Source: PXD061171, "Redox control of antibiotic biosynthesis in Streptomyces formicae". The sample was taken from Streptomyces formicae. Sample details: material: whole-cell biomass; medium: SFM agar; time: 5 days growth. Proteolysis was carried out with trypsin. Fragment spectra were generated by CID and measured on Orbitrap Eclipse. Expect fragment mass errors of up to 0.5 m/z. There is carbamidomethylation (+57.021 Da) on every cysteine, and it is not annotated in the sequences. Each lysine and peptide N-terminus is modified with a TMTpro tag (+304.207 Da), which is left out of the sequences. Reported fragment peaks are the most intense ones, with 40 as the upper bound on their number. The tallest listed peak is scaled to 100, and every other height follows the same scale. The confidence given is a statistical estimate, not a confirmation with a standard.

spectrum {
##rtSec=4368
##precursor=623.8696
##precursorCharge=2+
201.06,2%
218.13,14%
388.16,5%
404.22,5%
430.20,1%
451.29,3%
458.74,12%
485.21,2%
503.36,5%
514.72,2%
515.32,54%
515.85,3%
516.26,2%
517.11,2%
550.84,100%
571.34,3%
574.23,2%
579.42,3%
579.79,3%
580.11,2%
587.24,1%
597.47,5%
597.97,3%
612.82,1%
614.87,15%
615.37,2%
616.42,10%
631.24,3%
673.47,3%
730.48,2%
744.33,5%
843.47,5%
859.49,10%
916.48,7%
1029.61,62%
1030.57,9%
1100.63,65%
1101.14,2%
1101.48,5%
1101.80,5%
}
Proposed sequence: VVLGGEGLAQ
Confidence in the match: 99%
Other contenders: -
Precursor mass error: -0.6 ppm; Intensity explained: 51%; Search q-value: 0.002; Measured neutral mass: 1245.725 Da
Assigned peaks: y2-NH3 (201.06), y2 (218.13), y4 (388.16), b1 (404.22), b2 (503.36), y6 (574.23), precursor-H2O 2+ (614.87), b3 (616.42), y7 (631.24), b4 (673.47), b5 (730.48), y8 (744.33), y9 (843.47), b6 (859.49), b7 (916.48), b8 (1029.61), b8 M+1 (1030.57), b9 (1100.63)